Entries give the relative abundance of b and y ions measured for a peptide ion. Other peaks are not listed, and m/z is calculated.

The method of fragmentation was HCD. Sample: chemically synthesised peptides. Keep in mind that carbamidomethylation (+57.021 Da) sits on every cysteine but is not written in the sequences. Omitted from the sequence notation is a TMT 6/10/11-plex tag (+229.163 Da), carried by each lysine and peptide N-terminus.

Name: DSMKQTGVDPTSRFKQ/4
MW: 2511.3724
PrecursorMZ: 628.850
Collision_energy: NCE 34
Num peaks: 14
147.08 1 y1
345.20 4 b1
460.77 2 b4++
504.33 2 y2
524.80 7 b5++
546.82 100 y7++
575.32 2 b6++
603.83 4 b7++
604.34 2 y8++
651.40 2 y3
653.37 3 b8++
653.87 2 y9++
710.88 48 b9++
723.40 2 y15+++

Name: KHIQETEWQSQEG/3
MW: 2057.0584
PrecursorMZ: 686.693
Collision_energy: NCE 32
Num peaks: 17
205.08 2 y2
333.14 2 y3
362.75 2 b2++
419.29 4 b3++
420.17 2 y4
483.32 6 b4++
547.84 11 b5++
587.43 3 b1
598.36 14 b6++
662.88 100 b7++
724.49 1 b2
755.92 37 b8++
819.95 32 b9++
837.57 2 b3
863.47 7 b10++
927.50 2 b11++
1324.76 2 b7

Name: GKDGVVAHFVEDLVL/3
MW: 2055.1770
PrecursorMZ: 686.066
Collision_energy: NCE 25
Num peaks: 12
231.17 33 y2
380.24 33 b3++
507.82 11 b6++
543.34 22 b7++
571.32 100 y10++
611.87 56 b8++
685.40 89 b9++
734.94 33 b10++
799.46 22 b11++
856.97 67 b12++
913.51 78 b13++
963.05 22 b14++

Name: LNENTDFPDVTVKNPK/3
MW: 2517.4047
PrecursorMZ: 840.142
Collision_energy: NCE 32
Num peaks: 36
343.25 28 b1
376.28 18 y1
457.30 11 b2
472.82 17 y4++
473.33 70 y2
522.35 14 y5++
572.88 21 y6++
586.34 17 b3
587.37 28 y3
622.41 100 y7++
679.92 2 y8++
700.38 11 b4
728.45 37 y9++
801.43 9 b5
801.98 60 y10++
859.50 7 y11++
910.02 4 y12++
916.46 78 b6
944.63 21 y4
966.53 25 b13++
967.04 29 y13++
1023.55 31 b14++
1031.56 5 y14++
1043.70 6 y5
1063.53 34 b7
1072.08 1 b15++
1088.59 16 y15++
1144.75 11 y6
1243.81 4 y7
1275.61 32 b9
1358.84 3 y8
1374.67 5 b10
1455.89 9 y9
1475.72 4 b11
1574.79 3 b12
1602.96 1 y10

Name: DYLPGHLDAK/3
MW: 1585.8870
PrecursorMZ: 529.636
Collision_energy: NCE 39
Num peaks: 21
224.16 1 y2++
345.20 23 b1
376.28 26 y1
406.75 15 y5++
435.26 3 y6++
447.31 86 y2
456.74 25 b6++
483.78 11 y7++
508.26 55 b2
513.28 2 b7++
540.32 1 y8++
562.34 100 y3
570.80 11 b8++
621.34 95 b3
675.42 57 y4
718.40 9 b4
775.42 97 b5
812.48 2 y5
869.50 4 y6
912.48 3 b6
966.56 4 y7

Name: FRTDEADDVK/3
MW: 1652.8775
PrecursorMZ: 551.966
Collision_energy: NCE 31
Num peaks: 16
267.17 4 b2++
375.21 87 b4++
376.28 30 y1
439.73 20 b5++
475.25 9 b6++
475.34 48 y2
532.76 89 b7++
590.28 100 b8++
590.37 38 y3
639.81 9 b9++
705.40 15 y4
776.44 14 y5
905.48 25 y6
1020.50 1 y7
1064.52 4 b7
1179.55 6 b8

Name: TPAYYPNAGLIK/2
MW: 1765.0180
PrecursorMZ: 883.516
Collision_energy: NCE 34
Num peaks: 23
331.22 88 b1
376.28 54 y1
471.30 13 y7++
489.36 26 y2
499.31 22 b3
552.83 6 y8++
602.44 8 y3
634.37 14 y9++
659.47 23 y4
662.37 45 b4
718.41 11 y11++
730.50 13 y5
825.43 45 b5
844.55 8 y6
941.60 100 y7
1036.53 3 b7
1104.66 23 y8
1107.57 4 b8
1164.59 5 b9
1267.72 9 y9
1277.67 8 b10
1390.76 5 b11
1435.81 37 y11

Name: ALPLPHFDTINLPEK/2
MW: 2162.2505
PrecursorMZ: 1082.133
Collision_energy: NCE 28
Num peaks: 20
301.21 24 b1
376.28 33 y1
414.29 100 b2
511.34 15 b3
602.37 97 y3
624.43 91 b4
715.46 18 y4
770.42 30 y11++
829.50 24 y5
858.54 12 b6
875.49 73 y13++
932.03 33 y14++
1005.61 12 b7
1043.63 33 y7
1120.64 24 b8
1158.66 21 y8
1334.77 9 b10
1539.84 45 y11
1561.89 21 b12
1749.97 21 y13

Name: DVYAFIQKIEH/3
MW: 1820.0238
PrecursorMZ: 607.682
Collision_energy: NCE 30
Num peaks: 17
156.08 100 y1
285.12 34 y2
378.23 11 y4++
398.20 19 y3
442.26 10 y5++
444.27 12 b2
498.81 9 y6++
572.34 7 y7++
607.33 20 b3
678.37 52 b4
712.42 60 b8++
755.46 31 y4
768.96 36 b9++
825.43 67 b5
833.48 50 b10++
883.52 17 y5
938.52 13 b6